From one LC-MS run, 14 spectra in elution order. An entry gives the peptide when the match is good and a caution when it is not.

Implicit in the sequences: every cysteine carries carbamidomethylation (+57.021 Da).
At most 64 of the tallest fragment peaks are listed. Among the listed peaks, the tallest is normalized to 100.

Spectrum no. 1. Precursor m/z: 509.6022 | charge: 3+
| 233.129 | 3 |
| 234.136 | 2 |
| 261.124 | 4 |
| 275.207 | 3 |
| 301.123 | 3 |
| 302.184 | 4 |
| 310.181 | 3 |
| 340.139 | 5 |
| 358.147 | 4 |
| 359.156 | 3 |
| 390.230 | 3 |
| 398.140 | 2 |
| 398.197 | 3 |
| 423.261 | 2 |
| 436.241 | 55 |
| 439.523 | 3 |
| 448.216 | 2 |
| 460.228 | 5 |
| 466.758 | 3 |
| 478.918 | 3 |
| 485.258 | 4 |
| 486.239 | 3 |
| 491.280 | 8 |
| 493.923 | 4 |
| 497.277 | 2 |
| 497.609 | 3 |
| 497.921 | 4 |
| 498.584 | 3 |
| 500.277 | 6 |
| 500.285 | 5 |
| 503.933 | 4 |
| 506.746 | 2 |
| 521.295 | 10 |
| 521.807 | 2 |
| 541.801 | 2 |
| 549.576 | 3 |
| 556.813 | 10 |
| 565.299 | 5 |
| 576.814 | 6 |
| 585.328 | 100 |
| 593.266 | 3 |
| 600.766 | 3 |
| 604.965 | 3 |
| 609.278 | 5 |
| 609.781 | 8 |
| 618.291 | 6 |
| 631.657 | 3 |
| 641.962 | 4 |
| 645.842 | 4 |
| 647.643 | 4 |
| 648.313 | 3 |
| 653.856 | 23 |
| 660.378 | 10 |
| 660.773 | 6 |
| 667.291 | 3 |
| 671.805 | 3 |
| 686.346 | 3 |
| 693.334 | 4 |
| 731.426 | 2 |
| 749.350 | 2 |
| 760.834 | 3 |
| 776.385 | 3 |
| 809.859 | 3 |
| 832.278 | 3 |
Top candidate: unknown

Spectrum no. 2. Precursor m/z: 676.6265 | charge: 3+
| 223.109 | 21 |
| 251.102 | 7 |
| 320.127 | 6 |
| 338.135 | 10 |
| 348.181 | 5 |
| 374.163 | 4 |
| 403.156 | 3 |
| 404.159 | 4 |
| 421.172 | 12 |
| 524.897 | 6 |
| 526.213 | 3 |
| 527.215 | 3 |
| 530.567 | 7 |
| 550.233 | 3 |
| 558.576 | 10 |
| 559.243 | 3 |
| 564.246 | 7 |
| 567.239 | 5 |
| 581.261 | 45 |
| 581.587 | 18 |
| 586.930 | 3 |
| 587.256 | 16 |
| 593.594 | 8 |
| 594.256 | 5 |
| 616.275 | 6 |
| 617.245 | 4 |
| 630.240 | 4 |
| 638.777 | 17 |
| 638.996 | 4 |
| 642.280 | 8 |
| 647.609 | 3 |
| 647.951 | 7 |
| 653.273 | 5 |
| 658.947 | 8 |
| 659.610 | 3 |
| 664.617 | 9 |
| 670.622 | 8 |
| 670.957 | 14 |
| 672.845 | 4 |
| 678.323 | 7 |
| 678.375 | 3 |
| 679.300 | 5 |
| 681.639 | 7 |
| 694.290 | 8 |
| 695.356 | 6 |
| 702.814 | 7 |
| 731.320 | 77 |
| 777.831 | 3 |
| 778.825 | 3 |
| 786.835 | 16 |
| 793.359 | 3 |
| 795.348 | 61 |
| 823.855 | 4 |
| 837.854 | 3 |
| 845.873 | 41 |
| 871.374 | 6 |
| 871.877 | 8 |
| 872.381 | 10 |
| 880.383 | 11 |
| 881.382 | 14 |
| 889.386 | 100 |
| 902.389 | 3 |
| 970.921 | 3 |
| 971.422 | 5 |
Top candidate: none found

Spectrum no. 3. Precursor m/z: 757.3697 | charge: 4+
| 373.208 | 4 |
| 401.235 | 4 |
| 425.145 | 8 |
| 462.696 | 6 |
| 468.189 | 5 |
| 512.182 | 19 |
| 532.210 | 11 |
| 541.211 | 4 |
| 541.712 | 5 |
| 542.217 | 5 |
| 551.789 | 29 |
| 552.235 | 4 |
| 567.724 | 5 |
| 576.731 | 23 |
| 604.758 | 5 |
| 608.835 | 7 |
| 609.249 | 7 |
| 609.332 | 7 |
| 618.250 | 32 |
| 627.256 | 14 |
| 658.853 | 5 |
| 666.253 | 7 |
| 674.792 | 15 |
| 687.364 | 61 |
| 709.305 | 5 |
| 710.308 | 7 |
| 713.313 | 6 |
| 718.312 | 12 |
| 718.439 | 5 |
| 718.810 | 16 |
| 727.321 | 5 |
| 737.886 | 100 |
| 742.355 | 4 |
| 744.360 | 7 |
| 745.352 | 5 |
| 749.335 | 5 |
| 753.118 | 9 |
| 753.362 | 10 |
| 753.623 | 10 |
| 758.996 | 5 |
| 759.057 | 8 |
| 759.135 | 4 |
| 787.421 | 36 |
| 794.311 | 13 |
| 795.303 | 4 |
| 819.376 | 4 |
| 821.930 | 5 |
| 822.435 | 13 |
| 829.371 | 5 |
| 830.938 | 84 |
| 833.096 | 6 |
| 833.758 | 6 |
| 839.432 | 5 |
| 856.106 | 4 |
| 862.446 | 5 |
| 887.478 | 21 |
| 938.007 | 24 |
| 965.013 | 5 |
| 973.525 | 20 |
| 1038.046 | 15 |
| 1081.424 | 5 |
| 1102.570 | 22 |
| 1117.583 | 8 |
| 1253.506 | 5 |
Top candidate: none found

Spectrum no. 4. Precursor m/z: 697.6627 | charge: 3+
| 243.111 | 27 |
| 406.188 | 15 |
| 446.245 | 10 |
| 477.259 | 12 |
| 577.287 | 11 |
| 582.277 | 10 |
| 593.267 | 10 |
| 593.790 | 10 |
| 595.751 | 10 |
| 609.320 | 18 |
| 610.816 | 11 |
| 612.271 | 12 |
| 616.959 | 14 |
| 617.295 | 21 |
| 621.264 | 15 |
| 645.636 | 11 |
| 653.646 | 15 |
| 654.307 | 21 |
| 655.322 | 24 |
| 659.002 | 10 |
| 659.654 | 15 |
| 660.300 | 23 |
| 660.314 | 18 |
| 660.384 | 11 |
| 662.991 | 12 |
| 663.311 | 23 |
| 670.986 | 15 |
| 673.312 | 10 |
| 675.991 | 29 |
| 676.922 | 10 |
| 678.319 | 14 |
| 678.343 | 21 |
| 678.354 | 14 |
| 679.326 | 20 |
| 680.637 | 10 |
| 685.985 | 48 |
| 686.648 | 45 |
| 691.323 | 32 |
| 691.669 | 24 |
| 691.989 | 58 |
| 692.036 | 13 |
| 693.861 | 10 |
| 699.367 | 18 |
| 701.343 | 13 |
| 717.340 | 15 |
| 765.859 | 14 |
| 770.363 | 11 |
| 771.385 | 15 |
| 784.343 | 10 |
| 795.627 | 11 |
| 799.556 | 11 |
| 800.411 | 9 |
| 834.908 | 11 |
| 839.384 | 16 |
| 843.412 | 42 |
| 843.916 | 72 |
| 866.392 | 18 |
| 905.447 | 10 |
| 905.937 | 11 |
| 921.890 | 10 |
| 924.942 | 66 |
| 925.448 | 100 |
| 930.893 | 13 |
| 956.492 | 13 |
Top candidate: NQYSGWHAQQLFDQGRR
ID confidence: leaning
Annotation: 925.448 is y15++ 13C, 843.916 is y14++ 13C, 924.942 is y15++, 691.989 is precursor-NH3+++, 843.412 is y14++, 243.111 is b2+, 691.669 is precursor-H2O+++, 771.385 is y12++, 659.654 is y16+++, 678.354 is y11++, 834.908 is y14-NH3++, 446.245 is y7++

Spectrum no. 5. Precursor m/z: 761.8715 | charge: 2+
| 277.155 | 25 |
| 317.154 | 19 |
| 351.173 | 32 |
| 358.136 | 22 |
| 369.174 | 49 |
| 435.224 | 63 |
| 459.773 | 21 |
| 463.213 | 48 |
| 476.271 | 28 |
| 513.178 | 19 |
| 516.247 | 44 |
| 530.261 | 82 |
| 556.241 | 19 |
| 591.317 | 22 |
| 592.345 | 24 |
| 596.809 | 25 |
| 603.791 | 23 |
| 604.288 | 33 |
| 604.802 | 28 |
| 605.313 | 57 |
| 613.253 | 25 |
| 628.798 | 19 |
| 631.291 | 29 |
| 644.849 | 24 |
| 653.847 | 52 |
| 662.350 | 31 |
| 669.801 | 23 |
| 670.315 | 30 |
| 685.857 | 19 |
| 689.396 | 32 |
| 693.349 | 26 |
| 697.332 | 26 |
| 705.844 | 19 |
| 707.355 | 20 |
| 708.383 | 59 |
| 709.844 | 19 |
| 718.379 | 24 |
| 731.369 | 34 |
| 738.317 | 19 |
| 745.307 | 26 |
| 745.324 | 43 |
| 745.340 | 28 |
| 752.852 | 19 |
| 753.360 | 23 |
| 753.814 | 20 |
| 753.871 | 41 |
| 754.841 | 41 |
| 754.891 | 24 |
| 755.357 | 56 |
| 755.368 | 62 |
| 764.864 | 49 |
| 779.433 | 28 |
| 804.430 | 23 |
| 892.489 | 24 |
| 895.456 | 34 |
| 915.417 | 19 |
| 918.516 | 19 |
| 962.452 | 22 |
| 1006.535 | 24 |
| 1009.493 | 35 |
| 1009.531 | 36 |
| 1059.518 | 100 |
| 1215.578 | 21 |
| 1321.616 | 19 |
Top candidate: no reliable match

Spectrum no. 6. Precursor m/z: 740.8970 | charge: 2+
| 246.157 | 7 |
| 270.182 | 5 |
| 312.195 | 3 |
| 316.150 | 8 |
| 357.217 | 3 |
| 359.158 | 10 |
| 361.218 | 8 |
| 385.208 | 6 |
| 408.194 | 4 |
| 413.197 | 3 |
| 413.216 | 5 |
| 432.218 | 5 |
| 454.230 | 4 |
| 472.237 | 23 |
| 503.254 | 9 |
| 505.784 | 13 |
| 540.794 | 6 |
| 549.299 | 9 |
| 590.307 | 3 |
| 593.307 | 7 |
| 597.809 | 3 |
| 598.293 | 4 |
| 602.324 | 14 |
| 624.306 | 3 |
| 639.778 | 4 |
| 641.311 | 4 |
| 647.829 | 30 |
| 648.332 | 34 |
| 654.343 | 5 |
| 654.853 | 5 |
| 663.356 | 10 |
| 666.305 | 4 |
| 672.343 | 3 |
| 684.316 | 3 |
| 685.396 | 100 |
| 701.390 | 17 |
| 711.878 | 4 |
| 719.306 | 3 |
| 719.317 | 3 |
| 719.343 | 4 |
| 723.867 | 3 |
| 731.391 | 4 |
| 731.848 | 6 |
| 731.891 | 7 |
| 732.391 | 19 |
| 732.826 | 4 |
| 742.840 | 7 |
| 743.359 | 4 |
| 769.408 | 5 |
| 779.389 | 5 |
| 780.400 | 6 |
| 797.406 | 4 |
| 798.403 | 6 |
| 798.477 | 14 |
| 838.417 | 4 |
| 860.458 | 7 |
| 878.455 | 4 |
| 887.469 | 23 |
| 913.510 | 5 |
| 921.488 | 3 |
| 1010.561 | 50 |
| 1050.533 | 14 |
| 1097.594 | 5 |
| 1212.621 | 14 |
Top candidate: no confident match
Several fragments fit a peptide of similar m/z: GKPFYWVVAADAR, 2+, precursor 740.39. Ions: 246.157 is y2+, 432.218 is y4+, 503.254 is y5+, 593.307 is b5+, 602.324 is y6+, 701.390 is y7+, 779.389 is b6+, 878.455 is b7+, 887.469 is y8+, 1050.533 is y9+

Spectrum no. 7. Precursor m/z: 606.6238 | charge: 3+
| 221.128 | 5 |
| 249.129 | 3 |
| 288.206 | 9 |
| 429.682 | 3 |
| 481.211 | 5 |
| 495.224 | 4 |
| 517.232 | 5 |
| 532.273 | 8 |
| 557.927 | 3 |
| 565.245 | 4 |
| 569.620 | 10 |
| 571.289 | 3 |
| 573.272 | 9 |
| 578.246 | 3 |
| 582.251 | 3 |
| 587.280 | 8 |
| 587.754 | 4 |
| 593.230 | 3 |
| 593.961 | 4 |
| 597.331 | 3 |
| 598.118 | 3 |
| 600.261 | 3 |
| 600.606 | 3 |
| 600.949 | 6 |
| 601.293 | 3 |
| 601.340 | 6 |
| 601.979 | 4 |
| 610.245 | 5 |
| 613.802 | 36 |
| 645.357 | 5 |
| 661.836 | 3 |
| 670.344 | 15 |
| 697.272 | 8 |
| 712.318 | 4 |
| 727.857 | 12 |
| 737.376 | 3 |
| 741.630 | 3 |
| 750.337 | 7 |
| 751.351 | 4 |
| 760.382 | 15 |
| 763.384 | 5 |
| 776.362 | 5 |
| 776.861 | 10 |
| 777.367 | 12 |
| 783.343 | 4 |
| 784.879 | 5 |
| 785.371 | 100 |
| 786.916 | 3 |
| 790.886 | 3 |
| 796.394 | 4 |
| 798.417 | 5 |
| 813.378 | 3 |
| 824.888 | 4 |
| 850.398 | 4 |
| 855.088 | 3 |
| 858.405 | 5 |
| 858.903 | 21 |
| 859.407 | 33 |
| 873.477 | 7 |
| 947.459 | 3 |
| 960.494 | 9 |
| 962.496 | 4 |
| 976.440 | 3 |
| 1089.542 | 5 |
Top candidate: no confident match

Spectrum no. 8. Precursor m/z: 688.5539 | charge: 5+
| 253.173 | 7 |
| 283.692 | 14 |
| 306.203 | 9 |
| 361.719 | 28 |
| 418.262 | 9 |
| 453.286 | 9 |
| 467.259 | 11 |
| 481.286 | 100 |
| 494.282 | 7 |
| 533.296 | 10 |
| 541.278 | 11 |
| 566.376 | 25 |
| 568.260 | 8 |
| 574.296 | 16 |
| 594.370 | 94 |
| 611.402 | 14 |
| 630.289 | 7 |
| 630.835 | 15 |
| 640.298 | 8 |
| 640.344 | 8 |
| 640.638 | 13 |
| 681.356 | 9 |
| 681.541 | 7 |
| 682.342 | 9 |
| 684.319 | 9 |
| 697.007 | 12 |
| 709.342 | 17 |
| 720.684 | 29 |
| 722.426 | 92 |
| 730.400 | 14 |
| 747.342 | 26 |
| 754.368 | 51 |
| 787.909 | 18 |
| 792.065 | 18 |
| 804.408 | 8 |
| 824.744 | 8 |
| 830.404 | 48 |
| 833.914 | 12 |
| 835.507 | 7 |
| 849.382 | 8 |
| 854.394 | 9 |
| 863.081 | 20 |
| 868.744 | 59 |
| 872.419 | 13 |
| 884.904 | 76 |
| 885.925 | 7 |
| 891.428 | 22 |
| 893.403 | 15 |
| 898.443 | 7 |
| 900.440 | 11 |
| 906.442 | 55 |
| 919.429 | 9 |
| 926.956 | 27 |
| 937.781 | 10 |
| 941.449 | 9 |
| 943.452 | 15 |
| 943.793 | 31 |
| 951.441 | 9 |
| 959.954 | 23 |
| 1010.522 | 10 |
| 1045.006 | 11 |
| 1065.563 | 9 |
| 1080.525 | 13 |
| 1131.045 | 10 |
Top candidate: no peptide assigned
Several fragments fit a peptide of similar m/z: IRPNIQLDDITAGIHNNYELHLEQVEQHK, 5+, precursor 688.35. Ions: 481.286 is b4+, 594.370 is b5+, 640.344 is y5+, 722.426 is b6+, 1010.522 is y8+, 1065.563 is b9+

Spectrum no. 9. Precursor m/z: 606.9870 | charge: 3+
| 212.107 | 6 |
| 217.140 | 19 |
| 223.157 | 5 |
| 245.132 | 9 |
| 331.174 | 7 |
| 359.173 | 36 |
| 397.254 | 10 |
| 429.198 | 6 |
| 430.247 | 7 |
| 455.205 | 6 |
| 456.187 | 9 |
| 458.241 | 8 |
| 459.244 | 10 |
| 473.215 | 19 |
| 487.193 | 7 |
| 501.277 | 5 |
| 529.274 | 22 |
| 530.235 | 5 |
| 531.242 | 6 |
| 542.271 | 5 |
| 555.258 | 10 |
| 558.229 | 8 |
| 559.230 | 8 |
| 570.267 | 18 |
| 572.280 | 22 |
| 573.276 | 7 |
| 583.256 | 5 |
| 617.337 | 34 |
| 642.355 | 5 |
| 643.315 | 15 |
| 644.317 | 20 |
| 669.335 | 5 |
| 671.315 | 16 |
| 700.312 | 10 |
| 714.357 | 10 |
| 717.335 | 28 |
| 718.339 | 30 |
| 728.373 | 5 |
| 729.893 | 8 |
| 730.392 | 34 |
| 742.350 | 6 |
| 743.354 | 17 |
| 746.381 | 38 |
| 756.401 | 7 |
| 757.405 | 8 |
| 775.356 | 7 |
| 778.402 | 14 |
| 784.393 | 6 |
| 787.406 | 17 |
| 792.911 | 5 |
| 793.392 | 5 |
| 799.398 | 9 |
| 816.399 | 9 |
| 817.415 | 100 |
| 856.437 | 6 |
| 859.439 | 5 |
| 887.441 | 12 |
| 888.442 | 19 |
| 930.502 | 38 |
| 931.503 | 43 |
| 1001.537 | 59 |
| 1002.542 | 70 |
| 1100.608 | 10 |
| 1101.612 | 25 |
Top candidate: no reliable match
Several fragments fit a peptide of similar m/z: MINPNFVAIAEGYHIK, 3+, precursor 606.32. Ions: 245.132 is b2+, 359.173 is b3+, 397.254 is y3+, 570.267 is b5+, 617.337 is y5+, 717.335 is b6+, 746.381 is y6+, 817.415 is y7+, 887.441 is b8+, 930.502 is y8+, 1001.537 is y9+, 1100.608 is y10+

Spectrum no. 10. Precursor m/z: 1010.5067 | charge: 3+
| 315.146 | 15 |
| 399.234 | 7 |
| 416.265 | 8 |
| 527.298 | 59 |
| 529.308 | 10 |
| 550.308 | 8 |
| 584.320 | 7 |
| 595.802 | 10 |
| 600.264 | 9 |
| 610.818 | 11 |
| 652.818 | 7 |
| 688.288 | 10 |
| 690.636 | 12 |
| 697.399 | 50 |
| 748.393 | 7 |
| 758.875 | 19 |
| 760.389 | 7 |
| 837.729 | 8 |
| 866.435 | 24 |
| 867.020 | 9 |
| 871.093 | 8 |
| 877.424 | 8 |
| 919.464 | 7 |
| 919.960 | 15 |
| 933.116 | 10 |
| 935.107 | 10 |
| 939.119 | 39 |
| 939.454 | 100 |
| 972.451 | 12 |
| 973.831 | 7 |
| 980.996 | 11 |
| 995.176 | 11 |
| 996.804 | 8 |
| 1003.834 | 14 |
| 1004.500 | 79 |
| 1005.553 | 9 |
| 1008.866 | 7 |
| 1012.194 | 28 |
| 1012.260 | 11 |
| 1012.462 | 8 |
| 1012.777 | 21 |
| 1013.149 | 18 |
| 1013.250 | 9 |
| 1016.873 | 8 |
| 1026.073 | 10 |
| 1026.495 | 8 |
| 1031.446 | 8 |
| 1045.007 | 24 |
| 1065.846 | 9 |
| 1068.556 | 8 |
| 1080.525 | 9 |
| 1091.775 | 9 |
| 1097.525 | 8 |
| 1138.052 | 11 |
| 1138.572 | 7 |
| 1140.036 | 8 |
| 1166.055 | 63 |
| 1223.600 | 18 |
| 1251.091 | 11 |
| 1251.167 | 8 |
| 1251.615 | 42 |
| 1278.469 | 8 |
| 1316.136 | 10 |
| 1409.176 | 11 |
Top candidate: none found

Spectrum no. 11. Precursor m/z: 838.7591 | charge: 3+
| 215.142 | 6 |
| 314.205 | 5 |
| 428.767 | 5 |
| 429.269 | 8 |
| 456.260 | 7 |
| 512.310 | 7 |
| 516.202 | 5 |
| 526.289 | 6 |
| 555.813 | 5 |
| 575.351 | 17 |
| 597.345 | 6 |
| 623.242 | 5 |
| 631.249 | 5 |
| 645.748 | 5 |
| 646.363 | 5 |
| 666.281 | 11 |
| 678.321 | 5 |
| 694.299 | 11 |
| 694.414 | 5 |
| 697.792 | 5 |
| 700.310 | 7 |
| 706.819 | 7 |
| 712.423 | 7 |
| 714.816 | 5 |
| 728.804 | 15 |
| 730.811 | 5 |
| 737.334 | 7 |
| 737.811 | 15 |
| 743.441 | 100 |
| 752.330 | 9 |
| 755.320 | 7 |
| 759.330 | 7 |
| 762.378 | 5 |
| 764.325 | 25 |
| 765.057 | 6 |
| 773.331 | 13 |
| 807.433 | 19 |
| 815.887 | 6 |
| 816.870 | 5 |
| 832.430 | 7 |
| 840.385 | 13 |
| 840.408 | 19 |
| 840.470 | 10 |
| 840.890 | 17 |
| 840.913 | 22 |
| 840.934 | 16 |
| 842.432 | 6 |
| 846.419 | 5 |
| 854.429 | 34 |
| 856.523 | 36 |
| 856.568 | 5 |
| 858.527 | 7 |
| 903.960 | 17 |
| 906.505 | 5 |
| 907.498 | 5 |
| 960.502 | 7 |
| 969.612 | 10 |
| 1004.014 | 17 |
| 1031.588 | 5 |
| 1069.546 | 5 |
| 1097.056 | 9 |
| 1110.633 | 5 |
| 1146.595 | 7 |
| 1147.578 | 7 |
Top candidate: none found
Several fragments fit a peptide of similar m/z: TLVFNHDSWDNGSAIIPAPAFLK, 3+, precursor 838.43. Ions: 314.205 is b3+, 575.351 is y5+, 743.441 is y7+, 856.523 is y8+, 969.612 is y9+

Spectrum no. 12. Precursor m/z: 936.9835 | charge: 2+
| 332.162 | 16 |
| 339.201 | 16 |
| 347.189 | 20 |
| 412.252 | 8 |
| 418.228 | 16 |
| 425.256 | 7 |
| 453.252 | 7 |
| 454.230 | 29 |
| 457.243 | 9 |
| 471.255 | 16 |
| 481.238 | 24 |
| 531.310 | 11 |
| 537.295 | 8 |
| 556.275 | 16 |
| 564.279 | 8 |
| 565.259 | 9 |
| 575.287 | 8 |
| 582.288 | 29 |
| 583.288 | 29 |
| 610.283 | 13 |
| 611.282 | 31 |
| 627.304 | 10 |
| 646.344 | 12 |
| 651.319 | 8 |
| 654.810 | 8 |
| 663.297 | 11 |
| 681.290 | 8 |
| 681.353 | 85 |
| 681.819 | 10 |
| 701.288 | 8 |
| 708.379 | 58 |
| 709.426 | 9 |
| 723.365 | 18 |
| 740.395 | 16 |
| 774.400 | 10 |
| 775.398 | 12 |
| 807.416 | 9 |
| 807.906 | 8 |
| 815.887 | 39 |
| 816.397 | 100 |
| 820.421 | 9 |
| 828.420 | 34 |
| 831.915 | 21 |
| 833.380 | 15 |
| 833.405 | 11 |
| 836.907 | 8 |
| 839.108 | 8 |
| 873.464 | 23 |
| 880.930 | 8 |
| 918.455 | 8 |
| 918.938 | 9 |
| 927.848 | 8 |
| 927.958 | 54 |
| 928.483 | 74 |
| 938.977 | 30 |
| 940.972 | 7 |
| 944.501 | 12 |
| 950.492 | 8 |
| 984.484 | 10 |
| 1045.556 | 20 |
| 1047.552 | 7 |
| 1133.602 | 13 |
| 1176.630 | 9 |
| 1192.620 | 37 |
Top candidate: none found

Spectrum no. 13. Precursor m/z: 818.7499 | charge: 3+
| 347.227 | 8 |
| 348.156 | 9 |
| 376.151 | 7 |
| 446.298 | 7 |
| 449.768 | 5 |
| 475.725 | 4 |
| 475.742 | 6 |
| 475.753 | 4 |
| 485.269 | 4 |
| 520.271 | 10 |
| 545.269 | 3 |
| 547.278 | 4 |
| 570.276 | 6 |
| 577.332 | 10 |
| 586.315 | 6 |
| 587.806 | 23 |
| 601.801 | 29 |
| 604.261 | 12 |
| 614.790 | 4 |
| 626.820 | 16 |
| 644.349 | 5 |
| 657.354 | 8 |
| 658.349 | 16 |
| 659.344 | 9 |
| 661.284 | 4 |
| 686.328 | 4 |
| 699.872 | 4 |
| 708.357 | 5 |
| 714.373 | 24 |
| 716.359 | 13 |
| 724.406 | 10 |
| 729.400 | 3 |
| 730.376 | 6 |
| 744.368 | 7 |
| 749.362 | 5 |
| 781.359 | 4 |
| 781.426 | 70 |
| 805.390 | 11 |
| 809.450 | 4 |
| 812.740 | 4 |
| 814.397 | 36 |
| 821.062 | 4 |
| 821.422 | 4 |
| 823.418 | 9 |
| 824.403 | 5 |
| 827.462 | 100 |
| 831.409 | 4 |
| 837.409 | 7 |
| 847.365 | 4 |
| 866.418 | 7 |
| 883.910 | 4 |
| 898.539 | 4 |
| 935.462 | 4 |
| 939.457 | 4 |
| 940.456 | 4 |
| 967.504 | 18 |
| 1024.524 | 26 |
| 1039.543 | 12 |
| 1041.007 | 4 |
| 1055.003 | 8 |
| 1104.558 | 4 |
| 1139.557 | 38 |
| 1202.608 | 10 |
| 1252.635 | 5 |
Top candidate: no reliable match
Several fragments fit a peptide of similar m/z: KEAGVTAGLPDYINGWGFMVVTK, 3+, precursor 818.42. Ions: 347.227 is y3+, 446.298 is y4+, 485.269 is b5+, 586.315 is b6+, 657.354 is b7+, 724.406 is y6+, 781.426 is y7+, 827.462 is b9+, 967.504 is y8+, 1024.524 is y9+, 1039.543 is b11+, 1202.608 is b12+

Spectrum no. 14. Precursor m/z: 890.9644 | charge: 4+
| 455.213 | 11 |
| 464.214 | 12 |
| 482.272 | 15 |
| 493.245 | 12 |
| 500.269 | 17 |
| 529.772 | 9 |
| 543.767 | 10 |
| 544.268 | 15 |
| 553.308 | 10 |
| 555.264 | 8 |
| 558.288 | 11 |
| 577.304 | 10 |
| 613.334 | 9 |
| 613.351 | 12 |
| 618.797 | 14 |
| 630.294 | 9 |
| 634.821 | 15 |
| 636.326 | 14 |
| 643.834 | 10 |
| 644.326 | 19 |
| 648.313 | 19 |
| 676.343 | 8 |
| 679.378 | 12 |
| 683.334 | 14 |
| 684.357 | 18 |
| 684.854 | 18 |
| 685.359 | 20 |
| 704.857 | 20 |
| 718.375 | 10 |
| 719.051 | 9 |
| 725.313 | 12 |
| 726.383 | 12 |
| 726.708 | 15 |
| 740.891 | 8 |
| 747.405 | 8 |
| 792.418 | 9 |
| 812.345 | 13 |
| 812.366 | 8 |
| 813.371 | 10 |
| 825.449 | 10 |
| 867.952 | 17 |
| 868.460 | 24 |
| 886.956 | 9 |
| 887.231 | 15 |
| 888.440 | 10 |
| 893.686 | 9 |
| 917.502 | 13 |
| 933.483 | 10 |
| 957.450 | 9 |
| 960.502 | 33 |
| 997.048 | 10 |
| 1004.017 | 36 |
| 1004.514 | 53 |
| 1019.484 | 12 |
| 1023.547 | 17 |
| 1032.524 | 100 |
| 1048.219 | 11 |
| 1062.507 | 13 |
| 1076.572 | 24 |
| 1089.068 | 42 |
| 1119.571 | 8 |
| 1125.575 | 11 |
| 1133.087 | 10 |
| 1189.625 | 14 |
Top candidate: no peptide assigned

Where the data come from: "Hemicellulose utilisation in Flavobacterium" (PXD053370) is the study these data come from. Organism: Flavobacterium sp. F52. Sample conditions: strain: DSM2064 (UW101); material: whole cells; medium: minimal A medium with xyloglucan. Protein cleavage by trypsin. The instrument in this experiment was Orbitrap Fusion.